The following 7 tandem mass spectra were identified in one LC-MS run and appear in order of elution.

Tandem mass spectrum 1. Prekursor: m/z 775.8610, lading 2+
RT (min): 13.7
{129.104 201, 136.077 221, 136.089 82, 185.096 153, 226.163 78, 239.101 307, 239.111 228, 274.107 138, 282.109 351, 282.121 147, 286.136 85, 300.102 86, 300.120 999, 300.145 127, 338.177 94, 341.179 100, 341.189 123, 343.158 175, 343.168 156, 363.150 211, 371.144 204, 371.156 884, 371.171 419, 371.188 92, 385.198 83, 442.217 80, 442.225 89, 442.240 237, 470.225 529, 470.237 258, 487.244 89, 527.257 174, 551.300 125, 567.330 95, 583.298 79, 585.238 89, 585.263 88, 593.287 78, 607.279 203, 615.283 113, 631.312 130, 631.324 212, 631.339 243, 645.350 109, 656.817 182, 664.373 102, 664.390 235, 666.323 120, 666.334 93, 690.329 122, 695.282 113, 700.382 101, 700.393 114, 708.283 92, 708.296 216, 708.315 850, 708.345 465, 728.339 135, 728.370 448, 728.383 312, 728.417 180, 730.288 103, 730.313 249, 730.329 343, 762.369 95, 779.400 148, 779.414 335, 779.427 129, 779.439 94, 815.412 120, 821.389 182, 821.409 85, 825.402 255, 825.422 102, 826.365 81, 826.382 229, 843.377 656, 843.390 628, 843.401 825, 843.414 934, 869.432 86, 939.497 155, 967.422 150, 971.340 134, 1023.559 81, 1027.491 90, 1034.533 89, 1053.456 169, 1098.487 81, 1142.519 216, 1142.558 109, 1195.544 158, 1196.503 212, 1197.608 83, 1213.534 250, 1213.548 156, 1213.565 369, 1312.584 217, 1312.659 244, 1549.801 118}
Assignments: 239.101 -> y2 | 338.177 -> y3 | 708.315 -> y7 | 821.409 -> y8 | 341.179 -> b3 | 730.313 -> b7 | 843.401 -> b8 | 1027.491 -> b10 | 1142.519 -> b11 | 1213.548 -> b12 | 607.279 -> b12(2+) | 656.817 -> b13(2+) | 585.238 -> b5-17 | 666.323 -> b7-64 | 779.400 -> b8-64 | 825.402 -> b8-18 | 826.382 -> b8-17 | 1195.544 -> b12-18 | 1196.503 -> b12-17 | 815.412 -> a8 | 282.109 -> int PSD-18 | 300.120 -> int PSD | 343.158 -> int DAVG | 371.156 -> int PSDA | 470.225 -> int PSDAV | 136.077 -> imm(Y)
Leading candidate: DPKM(ox)NGALPSDAVGY
P(correct): 99%
Cleavages seen: 7 of 14
Protein: Sodium-coupled neutral amino acid transporter 5 (SLC38A5, Q8WUX1)
Residues: 5-19
Measured neutral mass: 1549.707 Da

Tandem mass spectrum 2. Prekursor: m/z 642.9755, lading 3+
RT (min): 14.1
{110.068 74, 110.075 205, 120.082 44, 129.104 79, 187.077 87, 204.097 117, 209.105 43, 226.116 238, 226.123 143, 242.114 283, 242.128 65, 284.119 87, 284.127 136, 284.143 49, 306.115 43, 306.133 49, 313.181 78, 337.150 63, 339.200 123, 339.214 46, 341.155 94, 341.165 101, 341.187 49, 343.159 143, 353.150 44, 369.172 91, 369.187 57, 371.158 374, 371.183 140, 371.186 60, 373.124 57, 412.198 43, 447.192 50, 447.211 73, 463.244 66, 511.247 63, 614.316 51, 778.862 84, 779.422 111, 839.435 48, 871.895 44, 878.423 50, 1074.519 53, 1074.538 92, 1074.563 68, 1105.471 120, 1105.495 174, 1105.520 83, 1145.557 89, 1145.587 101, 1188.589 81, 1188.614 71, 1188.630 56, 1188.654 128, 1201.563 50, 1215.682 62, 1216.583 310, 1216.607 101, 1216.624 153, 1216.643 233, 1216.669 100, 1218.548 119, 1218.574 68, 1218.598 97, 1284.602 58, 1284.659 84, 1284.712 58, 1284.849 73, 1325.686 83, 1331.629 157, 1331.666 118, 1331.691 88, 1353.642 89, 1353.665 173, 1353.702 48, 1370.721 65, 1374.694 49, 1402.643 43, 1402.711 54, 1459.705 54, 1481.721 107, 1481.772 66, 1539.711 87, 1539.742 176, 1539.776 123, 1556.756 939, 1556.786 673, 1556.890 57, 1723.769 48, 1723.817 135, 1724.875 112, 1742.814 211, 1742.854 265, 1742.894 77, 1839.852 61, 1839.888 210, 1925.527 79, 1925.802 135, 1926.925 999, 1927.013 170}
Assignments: 204.097 -> y2 | 341.155 -> y3 | 412.198 -> y4 | 1105.495 -> y10 | 1218.574 -> y11 | 1331.666 -> y12 | 1459.705 -> y13 | 1556.756 -> y14 | 1742.814 -> y16 | 1839.888 -> y17 | 242.114 -> b3 | 371.158 -> b4 | 1723.817 -> b16 | 1201.563 -> y11-17 | 1539.742 -> y14-17 | 353.150 -> b4-18 | 343.159 -> a4 | 1926.925 -> parent | 284.127 -> int PGE | 120.082 -> imm(F)
Leading candidate: SPGEPQIIFCRSEAAHQG
P(correct): 99%
Cleavages seen: 11 of 17
Protein: Receptor-type tyrosine-protein phosphatase C (PTPRC, P08575)
Residues: 391-408
Measured neutral mass: 1925.905 Da

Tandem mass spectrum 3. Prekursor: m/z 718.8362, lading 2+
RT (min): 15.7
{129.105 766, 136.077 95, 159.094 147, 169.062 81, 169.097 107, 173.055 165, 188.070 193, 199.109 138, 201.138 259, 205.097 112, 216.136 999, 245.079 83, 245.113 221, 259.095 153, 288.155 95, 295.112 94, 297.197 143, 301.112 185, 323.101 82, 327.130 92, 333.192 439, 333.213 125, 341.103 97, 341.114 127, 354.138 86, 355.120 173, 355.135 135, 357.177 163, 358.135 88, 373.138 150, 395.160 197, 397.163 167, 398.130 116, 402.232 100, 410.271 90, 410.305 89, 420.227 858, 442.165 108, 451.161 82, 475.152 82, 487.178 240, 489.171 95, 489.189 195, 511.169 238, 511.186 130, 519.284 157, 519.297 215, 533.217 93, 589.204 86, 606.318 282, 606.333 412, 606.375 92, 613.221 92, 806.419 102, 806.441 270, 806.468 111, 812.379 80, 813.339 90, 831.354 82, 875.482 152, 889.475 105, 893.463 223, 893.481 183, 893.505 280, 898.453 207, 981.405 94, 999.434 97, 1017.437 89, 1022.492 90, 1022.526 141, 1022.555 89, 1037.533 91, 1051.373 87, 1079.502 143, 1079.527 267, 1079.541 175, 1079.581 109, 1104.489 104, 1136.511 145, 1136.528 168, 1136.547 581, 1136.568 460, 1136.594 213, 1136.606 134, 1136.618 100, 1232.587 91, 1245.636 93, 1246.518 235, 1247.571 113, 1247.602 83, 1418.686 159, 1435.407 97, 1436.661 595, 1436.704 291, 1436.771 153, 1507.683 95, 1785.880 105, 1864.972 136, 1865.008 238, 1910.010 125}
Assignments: 205.097 -> y1 | 333.192 -> y2 | 420.227 -> y3 | 519.297 -> y4 | 606.318 -> y5 | 806.441 -> y7 | 893.481 -> y8 | 1022.526 -> y9 | 1079.541 -> y10 | 1136.568 -> y11 | 173.055 -> b2 | 301.112 -> b3 | 358.135 -> b4 | 831.354 -> b9 | 1017.437 -> b11 | 1104.489 -> b12 | 1232.587 -> b13 | 1247.602 -> y12-17 | 341.114 -> b4-17 | 398.130 -> b5-17 | 613.221 -> b7-18 | 813.339 -> b9-18 | 999.434 -> b11-18 | 288.155 -> int SSL | 159.094 -> imm(W)
Leading candidate: GDQGGESSLSVSKW
P(correct): 99%
Cleavages seen: 11 of 13
Protein: Semaphorin-7A (SEMA7A, O75326)
Residues: 268-281
Measured neutral mass: 1435.658 Da

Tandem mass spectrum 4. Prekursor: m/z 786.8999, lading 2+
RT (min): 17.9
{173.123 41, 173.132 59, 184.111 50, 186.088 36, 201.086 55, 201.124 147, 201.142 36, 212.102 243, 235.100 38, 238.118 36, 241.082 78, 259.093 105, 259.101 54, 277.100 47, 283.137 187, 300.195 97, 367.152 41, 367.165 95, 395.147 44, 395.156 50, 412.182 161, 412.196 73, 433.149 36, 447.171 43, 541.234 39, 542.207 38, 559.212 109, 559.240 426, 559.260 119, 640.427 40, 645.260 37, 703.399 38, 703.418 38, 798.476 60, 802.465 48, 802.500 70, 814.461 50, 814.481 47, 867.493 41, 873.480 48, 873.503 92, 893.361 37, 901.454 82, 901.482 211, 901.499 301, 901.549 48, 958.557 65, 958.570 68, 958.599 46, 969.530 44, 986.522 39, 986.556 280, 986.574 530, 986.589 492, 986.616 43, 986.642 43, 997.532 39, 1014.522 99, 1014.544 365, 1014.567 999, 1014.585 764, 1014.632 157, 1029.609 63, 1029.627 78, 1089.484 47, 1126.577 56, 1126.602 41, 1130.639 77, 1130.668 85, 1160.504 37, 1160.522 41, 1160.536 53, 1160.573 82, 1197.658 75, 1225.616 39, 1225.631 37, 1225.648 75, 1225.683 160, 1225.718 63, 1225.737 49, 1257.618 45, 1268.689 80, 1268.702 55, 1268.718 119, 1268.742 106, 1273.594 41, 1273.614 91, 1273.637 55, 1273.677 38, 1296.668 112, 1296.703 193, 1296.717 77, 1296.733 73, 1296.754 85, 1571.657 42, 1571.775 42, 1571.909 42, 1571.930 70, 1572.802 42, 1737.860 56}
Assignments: 277.100 -> y2 | 559.240 -> y5 | 1089.484 -> y10 | 1160.536 -> y11 | 1273.614 -> y12 | 201.124 -> b2 | 300.195 -> b3 | 798.476 -> b8 | 901.499 -> b9 | 1014.585 -> b10 | 1225.683 -> b12 | 1296.703 -> b13 | 259.093 -> y2-18 | 541.234 -> y5-18 | 542.207 -> y5-17 | 997.532 -> b10-17 | 873.503 -> a9 | 986.589 -> a10 | 1268.718 -> a13 | 1572.802 -> parent | 412.182 -> int PNAE
Leading candidate: SLVIARGTCIPNAEE
P(correct): 90%
Cleavages seen: 9 of 14
Protein: Ephrin type-B receptor 1 (EPHB1, P54762)
Residues: 217-231
Measured neutral mass: 1571.785 Da

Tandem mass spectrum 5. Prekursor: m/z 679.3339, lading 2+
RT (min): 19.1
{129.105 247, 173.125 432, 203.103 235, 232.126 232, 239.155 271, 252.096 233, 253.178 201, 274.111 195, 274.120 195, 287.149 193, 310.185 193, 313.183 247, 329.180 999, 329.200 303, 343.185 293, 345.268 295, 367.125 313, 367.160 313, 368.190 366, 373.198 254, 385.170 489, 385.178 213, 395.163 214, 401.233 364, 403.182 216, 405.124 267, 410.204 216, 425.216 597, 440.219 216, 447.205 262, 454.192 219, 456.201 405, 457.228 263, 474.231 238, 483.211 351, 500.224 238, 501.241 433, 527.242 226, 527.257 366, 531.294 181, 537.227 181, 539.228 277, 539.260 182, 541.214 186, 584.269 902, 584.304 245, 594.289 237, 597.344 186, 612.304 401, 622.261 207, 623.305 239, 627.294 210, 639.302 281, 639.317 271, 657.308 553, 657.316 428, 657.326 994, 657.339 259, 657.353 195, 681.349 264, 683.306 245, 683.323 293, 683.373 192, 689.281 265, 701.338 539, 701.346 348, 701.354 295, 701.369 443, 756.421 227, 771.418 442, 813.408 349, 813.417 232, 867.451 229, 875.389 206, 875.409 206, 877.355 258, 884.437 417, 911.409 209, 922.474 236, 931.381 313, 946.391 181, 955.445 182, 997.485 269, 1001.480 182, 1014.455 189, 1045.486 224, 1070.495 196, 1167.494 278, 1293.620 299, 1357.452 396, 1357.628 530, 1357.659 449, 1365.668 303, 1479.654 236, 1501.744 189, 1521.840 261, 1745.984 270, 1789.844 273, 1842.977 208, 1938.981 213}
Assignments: 232.126 -> y2 | 329.180 -> y3 | 657.316 -> y7 | 813.408 -> y9 | 884.437 -> y10 | 1070.495 -> y12 | 403.182 -> b4 | 701.346 -> b8 | 368.190 -> y4-18 | 483.211 -> y5-18 | 639.317 -> y7-18 | 385.170 -> b4-18 | 456.201 -> b5-18 | 527.242 -> b6-18 | 584.269 -> b7-18 | 683.323 -> b8-18 | 173.125 -> a2 | 1357.659 -> parent | 313.183 -> int GVGV
Leading candidate: SLSDAAGVGVDGPNV
P(correct): 99%
Cleavages seen: 7 of 14
Protein: Solute carrier family 12 member 2 (SLC12A2, P55011)
Residues: 155-169
Measured neutral mass: 1356.653 Da

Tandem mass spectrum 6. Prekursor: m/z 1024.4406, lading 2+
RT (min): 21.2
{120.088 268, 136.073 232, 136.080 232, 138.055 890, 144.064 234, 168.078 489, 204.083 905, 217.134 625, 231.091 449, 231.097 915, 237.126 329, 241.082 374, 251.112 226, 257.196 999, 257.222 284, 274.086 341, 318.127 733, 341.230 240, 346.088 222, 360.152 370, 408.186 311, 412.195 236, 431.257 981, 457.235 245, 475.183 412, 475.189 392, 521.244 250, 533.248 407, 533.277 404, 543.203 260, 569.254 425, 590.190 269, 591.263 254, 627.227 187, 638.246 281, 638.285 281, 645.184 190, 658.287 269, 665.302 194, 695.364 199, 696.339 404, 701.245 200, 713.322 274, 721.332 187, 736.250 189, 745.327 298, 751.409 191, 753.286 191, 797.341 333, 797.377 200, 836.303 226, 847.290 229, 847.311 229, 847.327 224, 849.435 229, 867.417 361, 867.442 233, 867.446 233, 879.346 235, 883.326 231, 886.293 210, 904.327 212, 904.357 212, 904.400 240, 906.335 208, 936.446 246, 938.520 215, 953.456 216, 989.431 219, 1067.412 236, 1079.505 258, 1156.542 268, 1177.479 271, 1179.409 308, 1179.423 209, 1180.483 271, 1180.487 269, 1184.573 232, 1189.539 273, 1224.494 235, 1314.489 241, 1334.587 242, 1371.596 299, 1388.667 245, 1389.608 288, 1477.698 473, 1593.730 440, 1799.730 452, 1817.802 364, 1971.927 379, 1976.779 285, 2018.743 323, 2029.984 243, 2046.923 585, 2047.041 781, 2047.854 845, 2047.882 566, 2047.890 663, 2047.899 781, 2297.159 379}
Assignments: 231.097 -> y2 | 318.127 -> y3 | 533.248 -> y5 | 797.377 -> y7 | 408.186 -> b3 | 638.246 -> b5 | 753.286 -> b6 | 1067.412 -> b9 | 1180.483 -> b10 | 1817.802 -> b16 | 2047.882 -> parent | 136.073 -> imm(Y)
Leading candidate: YPFDDDEQGLATYSKSPD
P(correct): 90%
Cleavages seen: 9 of 17
Protein: Carboxypeptidase D (CPD, O75976)
Residues: 679-696
Measured neutral mass: 2046.867 Da

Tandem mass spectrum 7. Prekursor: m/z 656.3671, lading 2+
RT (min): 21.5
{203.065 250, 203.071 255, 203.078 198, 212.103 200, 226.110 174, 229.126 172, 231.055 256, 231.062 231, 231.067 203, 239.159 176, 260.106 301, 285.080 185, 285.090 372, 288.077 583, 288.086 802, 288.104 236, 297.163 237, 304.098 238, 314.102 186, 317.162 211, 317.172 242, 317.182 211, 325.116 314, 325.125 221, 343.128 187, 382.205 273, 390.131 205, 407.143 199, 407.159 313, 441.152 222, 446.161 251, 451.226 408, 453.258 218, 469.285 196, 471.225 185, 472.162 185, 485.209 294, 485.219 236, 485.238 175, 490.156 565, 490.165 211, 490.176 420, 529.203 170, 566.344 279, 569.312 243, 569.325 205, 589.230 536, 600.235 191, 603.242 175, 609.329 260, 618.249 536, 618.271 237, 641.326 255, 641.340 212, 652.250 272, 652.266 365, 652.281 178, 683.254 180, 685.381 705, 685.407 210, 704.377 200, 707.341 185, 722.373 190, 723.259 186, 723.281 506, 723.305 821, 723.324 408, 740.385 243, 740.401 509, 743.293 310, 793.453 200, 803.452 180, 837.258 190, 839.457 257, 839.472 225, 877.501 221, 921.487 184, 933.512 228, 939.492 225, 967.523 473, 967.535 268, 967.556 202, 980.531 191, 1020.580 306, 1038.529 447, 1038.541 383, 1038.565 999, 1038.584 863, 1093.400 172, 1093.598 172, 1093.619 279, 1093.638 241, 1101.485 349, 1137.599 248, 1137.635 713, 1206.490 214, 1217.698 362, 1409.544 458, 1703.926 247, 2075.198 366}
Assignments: 967.556 -> y12 | 641.326 -> b8 | 740.401 -> b9 | 839.457 -> b10 | 967.523 -> b12 | 1038.565 -> b13 | 1137.635 -> b14 | 722.373 -> b9-18
Leading candidate: VSTGPGAAVVAGAVVG
P(correct): 90%
Cleavages seen: 7 of 15
Protein: Endothelial cell-selective adhesion molecule (ESAM, Q96AP7)
Residues: 241-256
Measured neutral mass: 1310.720 Da
Probably mixed in: DDGMAVATGSWDS (2+, m/z 656.26): 231.062 -> b2 | 288.086 -> b3 | 407.159 -> y3 | 490.165 -> b5 | 589.230 -> b6

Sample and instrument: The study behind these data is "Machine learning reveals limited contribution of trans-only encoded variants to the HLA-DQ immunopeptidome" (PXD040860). The sample comes from Homo sapiens. Conditions of this sample: run type: fraction series; strain: IHW09090; material: HLA-homozygous B lymphoblastoid cells; medium: RPMI with 15% fetal bovine serum and sodium pyruvate; extract: HLA-DQ-bound peptides (SPVL3 antibody affinity eluate); fraction: RP-HPLC fraction 20. These are peptides measured without any protease digest. MS used: TripleTOF 5600.